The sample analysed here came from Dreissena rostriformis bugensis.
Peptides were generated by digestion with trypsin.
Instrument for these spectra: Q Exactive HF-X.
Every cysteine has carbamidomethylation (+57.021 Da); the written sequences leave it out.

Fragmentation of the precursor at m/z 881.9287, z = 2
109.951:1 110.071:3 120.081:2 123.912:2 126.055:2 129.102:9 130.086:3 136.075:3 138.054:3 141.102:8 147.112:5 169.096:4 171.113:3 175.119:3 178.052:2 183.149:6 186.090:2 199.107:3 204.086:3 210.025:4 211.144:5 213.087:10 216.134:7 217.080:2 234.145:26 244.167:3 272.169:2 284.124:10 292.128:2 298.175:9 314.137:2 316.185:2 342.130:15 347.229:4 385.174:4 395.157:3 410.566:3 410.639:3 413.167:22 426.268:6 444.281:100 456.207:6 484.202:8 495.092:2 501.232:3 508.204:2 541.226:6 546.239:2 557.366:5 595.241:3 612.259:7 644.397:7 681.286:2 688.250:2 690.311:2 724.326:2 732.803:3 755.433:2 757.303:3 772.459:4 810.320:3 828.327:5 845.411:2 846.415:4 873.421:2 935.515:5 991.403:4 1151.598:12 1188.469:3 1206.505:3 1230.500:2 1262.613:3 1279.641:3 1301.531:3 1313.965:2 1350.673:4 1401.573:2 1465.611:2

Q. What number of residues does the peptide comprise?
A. It has 16 residues.

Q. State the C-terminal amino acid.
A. Residue: lysine (K).

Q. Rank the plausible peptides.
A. APDEAQSEYQSIPLSK - 0.99

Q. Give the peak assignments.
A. 129.10 = y1-H2O | 130.09 = y1-NH3 | 136.08 = imm Y | 141.10 = a2 | 147.11 = y1 | 169.10 = b2 | 183.15 = internal-IP-CO | 211.14 = internal-IP | 213.09 = internal-PD | 216.13 = y2-H2O | 217.08 = internal-SE | 234.15 = y2 | 284.12 = b3 | 292.13 = internal-YQ | 298.18 = internal-SIP | 342.13 = internal-PDE | 347.23 = y3 | 385.17 = a4 | 395.16 = b4-H2O | 413.17 = b4 | 426.27 = y4-H2O | 444.28 = y4 | 456.21 = a5 | 484.20 = b5 | 508.20 = internal-QSEY | 541.23 = internal-PDEAQ | 557.37 = y5 | 595.24 = b6-NH3 | 612.26 = b6 | 644.40 = y6 | 681.29 = b7-H2O | 755.43 = y7-NH3 | 772.46 = y7 | 810.32 = b8-H2O | 828.33 = b8 | 846.42 = y15^2+ | 873.42 = precursor-NH3^2+ | 935.52 = y8 | 991.40 = b9 | 1151.60 = y10 | 1188.47 = b11-H2O | 1206.51 = b11 | 1262.61 = y11-NH3 | 1279.64 = y11 | 1350.67 = y12

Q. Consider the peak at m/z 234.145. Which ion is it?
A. The identity of the m/z 234.145 peak is y2: the last 2 residues (SK), charge 1+.